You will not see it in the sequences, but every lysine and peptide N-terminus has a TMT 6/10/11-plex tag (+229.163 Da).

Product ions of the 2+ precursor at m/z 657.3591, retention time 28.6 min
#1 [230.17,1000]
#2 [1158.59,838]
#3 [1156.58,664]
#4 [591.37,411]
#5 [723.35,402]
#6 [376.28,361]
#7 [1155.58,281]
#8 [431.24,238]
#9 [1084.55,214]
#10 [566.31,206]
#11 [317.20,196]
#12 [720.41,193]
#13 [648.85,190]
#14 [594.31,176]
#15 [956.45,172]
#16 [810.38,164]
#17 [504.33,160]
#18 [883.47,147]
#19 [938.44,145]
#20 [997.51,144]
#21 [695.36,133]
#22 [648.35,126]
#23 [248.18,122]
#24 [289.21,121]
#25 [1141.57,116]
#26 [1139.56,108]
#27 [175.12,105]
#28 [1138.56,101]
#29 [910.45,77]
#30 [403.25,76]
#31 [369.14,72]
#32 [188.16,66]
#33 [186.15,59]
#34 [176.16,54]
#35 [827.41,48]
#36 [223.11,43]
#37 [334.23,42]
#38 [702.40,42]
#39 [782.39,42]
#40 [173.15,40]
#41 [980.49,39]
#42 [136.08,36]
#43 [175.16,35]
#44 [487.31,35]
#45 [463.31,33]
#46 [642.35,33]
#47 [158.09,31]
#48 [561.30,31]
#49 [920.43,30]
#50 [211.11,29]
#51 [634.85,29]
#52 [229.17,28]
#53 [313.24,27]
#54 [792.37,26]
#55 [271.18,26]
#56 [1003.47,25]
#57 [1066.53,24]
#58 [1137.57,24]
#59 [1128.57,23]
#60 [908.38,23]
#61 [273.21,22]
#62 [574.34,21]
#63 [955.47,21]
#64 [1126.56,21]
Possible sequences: {"SNYESQK": "very strong, 99%"}
Formula: C51[13C]8H94N12[15N]2O19
Theoretical neutral mass: 1312.7029 Da
Mass error: +0.6 ppm
Share of listed intensity explained: 58%
Bonds covered: 6 of 6
Order not fixed by the main ion series: none
Explained peaks:
376.28: y1 +K
504.33: y2 +Q
591.37: y3 +S
720.41: y4 +E
883.47: y5 +Y
997.51: y6 +N
317.20: b1 +S
431.24: b2 +N
594.31: b3 +Y
723.35: b4 +E
810.38: b5 +S
938.44: b6 +Q
487.31: y2-17
574.34: y3-17
702.40: y4-18
980.49: y6-17
792.37: b5-18
920.43: b6-18
289.21: a1
403.25: a2
566.31: a3
695.36: a4
782.39: a5
910.45: a6
648.35: parent-18^2
648.85: parent-17^2
136.08: immonium Y
230.17: whole tag

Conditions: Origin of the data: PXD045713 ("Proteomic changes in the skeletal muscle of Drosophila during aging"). Sample species: Drosophila melanogaster. Conditions of this sample: run type: fraction series; strain: w1118; material: thorax (skeletal muscle), male; mixed conditions: age 1 week and 8 weeks; fraction: 9. Proteins were digested with trypsin. The instrument was Orbitrap Fusion, and the fragmentation method was HCD.